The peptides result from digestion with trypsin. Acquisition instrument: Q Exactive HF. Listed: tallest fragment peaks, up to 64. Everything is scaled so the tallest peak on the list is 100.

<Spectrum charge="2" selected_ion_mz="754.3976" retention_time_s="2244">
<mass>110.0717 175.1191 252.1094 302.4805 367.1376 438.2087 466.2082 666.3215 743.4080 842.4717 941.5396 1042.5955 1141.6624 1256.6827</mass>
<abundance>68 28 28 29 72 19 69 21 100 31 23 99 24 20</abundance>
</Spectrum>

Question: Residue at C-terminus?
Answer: R = arginine.

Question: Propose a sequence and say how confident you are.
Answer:
1) GGHDVTVVPTADALR | near certain

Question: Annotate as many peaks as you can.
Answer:
imm(H)	110.07
y1	175.12
b3	252.11
b4	367.14
a5	438.21
b5	466.21
b7	666.32
y7	743.41
y8	842.47
y9	941.54
y10	1042.60
y11	1141.66
y12	1256.68

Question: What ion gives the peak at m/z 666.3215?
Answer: At m/z 666.3215 the ion is b7, which denotes the first 7 residues (GGHDVTV), charge 1+.

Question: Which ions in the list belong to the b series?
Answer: b3, b4, b5 and b7.

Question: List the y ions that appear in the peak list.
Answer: y1, y7, y8, y9, y10, y11 and y12.

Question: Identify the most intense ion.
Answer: The ion y7 accounts for m/z 743.4080: the last 7 residues (PTADALR), charge 1+.